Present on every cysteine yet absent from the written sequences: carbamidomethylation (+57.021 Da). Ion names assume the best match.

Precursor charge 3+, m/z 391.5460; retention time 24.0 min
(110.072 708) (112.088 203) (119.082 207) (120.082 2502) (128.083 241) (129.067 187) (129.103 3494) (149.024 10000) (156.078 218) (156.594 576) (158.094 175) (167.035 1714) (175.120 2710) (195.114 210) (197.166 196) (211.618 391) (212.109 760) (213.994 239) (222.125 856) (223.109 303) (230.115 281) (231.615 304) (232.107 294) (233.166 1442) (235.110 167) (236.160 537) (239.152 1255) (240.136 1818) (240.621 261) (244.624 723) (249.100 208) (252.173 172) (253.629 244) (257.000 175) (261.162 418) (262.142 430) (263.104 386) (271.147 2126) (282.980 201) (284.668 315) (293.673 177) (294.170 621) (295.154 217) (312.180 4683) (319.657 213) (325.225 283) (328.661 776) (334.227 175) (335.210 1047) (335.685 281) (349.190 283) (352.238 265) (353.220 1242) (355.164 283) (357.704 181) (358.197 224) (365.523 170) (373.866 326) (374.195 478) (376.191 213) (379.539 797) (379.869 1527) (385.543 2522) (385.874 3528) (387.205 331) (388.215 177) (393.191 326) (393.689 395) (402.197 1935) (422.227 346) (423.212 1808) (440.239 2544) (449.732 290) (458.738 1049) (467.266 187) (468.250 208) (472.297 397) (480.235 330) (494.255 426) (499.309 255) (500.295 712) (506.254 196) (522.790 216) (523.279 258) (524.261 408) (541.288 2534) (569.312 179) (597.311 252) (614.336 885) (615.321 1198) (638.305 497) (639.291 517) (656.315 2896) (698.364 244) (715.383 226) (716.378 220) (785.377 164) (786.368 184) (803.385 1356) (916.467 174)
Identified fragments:
- 110.072: imm(H)
- 112.088: imm(R-NH3)
- 120.082: imm(F)
- 156.594: y2 2+
- 158.094: y1-NH3
- 175.120: y1
- 212.109: y3-NH3 2+
- 230.115: internal TQ
- 233.166: internal LF-CO
- 235.110: internal FD-CO
- 239.152: b2-H2O
- 240.136: b2-NH3
- 261.162: internal LF
- 262.142: y4-H2O 2+
- 263.104: internal FD
- 271.147: y4 2+
- 294.170: y2-H2O
- 295.154: y2-NH3
- 312.180: y2
- 319.657: y5-H2O 2+
- 328.661: y5 2+
- 352.238: b3-H2O
- 353.220: b3-NH3
- 358.197: b6-H2O 2+
- 376.191: internal LFD
- 385.543: p-H2O 3+
- 385.874: p-NH3 3+
- 393.191: y6-H2O 2+
- 402.197: y6 2+
- 422.227: b7-H2O 2+
- 423.212: y3-NH3
- 440.239: y3
- 449.732: y7-H2O 2+
- 458.738: y7 2+
- 499.309: b4-H2O
- 500.295: b4-NH3
- 522.790: y8 2+
- 523.279: y4-H2O
- 524.261: y4-NH3
- 541.288: y4
- 614.336: b5-H2O
- 615.321: b5-NH3
- 638.305: y5-H2O
- 639.291: y5-NH3
- 656.315: y5
- 715.383: b6-H2O
- 785.377: y6-H2O
- 803.385: y6
- 916.467: y7
Likeliest peptide: QKLFDTQHR
Confidence: 99%
Theoretical neutral mass: 1171.6098 Da
Neutral mass: 1171.616 Da
Stretches of unproven order: none

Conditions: Derived from Homo sapiens. Protease used: trypsin. Ion dissociation was performed by HCD.